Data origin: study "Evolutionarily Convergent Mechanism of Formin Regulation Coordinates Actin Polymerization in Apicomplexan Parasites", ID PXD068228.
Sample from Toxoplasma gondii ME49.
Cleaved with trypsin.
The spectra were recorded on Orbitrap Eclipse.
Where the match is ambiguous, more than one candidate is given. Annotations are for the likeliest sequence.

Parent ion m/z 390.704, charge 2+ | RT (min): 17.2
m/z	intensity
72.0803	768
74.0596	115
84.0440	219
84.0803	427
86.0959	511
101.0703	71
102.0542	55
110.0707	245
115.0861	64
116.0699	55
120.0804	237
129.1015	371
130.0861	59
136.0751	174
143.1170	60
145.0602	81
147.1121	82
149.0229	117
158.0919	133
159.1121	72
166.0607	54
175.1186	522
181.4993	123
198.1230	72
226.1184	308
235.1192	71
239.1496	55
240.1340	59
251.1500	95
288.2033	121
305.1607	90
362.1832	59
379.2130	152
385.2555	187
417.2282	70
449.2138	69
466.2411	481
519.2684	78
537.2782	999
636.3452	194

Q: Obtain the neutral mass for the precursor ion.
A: 779.393 Da, from (m/z − 1.00728) × 2.

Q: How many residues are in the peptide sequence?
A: Residue count: 8.

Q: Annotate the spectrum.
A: 175.12 = y1 +R, 379.21 = y3 +GF, 466.24 = y4 +S, 537.28 = y5 +A, 636.35 = y6 +V, 145.06 = b2 +GS, 158.09 = y1-17, 305.16 = y2-17, 362.18 = y3-17, 449.21 = y4-17, 519.27 = y5-18, 226.12 = b3-18, 72.08 = immonium V, 120.08 = immonium F

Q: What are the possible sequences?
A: GSVASGFR
Estimated confidence: high

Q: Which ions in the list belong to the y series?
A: y1, y3, y4, y5 and y6.

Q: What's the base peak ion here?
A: The peak at m/z 537.2782 comes from y5, that is, the last 5 residues (ASGFR), charge 1+.